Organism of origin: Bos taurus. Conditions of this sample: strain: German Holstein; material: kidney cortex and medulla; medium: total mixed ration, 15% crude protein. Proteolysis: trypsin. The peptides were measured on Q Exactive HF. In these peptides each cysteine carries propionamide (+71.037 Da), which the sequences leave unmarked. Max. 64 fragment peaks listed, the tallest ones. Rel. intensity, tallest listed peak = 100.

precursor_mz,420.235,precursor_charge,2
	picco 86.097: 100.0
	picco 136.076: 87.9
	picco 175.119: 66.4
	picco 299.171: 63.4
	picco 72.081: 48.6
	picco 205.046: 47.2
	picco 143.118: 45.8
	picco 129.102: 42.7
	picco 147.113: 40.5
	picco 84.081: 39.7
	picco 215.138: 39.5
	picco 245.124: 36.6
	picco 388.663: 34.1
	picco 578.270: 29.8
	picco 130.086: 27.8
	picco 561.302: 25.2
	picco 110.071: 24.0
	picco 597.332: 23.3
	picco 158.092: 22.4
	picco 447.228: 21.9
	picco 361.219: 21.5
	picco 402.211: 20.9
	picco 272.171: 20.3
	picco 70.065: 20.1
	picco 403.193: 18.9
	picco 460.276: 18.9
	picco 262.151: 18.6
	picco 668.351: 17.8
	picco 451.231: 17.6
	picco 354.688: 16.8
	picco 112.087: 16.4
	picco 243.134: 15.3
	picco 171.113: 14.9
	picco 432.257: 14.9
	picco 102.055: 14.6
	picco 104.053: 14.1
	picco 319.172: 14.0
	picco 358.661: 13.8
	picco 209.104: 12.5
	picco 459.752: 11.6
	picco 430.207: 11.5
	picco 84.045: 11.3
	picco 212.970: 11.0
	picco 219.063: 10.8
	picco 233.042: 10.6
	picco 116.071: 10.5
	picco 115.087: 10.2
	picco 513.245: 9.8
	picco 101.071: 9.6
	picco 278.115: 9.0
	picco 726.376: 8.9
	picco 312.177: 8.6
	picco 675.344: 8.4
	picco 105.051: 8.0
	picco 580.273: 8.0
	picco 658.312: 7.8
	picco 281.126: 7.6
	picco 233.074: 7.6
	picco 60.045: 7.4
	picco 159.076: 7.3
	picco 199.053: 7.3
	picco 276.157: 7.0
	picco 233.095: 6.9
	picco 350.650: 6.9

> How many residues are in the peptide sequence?
Number of residues: 7.

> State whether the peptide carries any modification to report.
Modifications to report: none.

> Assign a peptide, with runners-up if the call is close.
LEHALEK 0.99

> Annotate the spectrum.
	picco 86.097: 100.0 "immonium L/I"
	picco 136.076: 87.9 "?"
	picco 175.119: 66.4 "?"
	picco 299.171: 63.4 "y5 2+"
	picco 72.081: 48.6 "?"
	picco 205.046: 47.2 "?"
	picco 143.118: 45.8 "?"
	picco 129.102: 42.7 "y1-H2O"
	picco 147.113: 40.5 "y1"
	picco 84.081: 39.7 "immonium K-NH3"
	picco 215.138: 39.5 "a2"
	picco 245.124: 36.6 "?"
	picco 388.663: 34.1 "?"
	picco 578.270: 29.8 "?"
	picco 130.086: 27.8 "y1-NH3"
	picco 561.302: 25.2 "?"
	picco 110.071: 24.0 "immonium H"
	picco 597.332: 23.3 "y5"
	picco 158.092: 22.4 "?"
	picco 447.228: 21.9 "?"
	picco 361.219: 21.5 "?"
	picco 402.211: 20.9 "?"
	picco 272.171: 20.3 "?"
	picco 70.065: 20.1 "?"
	picco 403.193: 18.9 "?"
	picco 460.276: 18.9 "y4"
	picco 262.151: 18.6 "?"
	picco 668.351: 17.8 "?"
	picco 451.231: 17.6 "b4"
	picco 354.688: 16.8 "y6-H2O 2+"
	picco 112.087: 16.4 "?"
	picco 243.134: 15.3 "b2"
	picco 171.113: 14.9 "?"
	picco 432.257: 14.9 "?"
	picco 102.055: 14.6 "immonium E"
	picco 104.053: 14.1 "?"
	picco 319.172: 14.0 "?"
	picco 358.661: 13.8 "?"
	picco 209.104: 12.5 "?"
	picco 459.752: 11.6 "?"
	picco 430.207: 11.5 "?"
	picco 84.045: 11.3 "immonium E-H2O"
	picco 212.970: 11.0 "?"
	picco 219.063: 10.8 "?"
	picco 233.042: 10.6 "?"
	picco 116.071: 10.5 "?"
	picco 115.087: 10.2 "?"
	picco 513.245: 9.8 "?"
	picco 101.071: 9.6 "?"
	picco 278.115: 9.0 "?"
	picco 726.376: 8.9 "y6"
	picco 312.177: 8.6 "?"
	picco 675.344: 8.4 "b6-H2O"
	picco 105.051: 8.0 "?"
	picco 580.273: 8.0 "?"
	picco 658.312: 7.8 "?"
	picco 281.126: 7.6 "?"
	picco 233.074: 7.6 "?"
	picco 60.045: 7.4 "?"
	picco 159.076: 7.3 "?"
	picco 199.053: 7.3 "?"
	picco 276.157: 7.0 "y2"
	picco 233.095: 6.9 "?"
	picco 350.650: 6.9 "?"